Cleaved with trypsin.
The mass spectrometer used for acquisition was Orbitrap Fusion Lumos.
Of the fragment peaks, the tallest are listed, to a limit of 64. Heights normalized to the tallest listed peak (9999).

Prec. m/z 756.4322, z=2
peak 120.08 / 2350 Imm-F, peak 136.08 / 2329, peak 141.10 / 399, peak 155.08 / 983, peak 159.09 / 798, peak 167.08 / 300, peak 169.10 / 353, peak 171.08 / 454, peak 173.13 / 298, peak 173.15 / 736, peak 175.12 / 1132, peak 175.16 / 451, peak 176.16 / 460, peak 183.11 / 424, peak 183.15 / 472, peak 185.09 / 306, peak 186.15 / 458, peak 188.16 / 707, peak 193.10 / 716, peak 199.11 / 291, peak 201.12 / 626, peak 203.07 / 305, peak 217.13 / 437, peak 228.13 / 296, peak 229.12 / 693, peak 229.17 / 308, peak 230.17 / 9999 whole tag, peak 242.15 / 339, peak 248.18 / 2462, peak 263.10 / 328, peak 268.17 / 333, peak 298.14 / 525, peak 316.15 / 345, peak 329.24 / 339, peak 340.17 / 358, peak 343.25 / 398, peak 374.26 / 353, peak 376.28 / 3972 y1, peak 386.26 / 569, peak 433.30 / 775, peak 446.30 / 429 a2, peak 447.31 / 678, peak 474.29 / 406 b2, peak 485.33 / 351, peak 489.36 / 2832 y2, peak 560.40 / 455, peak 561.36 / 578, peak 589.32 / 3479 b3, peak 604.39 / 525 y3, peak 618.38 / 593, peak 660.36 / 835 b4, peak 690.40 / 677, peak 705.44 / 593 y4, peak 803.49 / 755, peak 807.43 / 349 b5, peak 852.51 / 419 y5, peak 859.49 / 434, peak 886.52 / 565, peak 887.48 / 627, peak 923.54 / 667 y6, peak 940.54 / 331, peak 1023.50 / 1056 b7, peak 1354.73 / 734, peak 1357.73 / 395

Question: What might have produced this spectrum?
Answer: [+229.1629]-PFDAFTDLK[+229.1629]
ID confidence: confident
Could also be: n/a

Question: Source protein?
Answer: Vitronectin (Vtn, P29788), residues 159 to 167.

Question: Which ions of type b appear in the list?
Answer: b2, b3, b4, b5 and b7.

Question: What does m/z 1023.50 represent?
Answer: What appears at m/z 1023.50 is b7, namely the first 7 residues (PFDAFTD), charge 1+.

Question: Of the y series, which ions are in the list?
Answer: y1, y2, y3, y4, y5 and y6.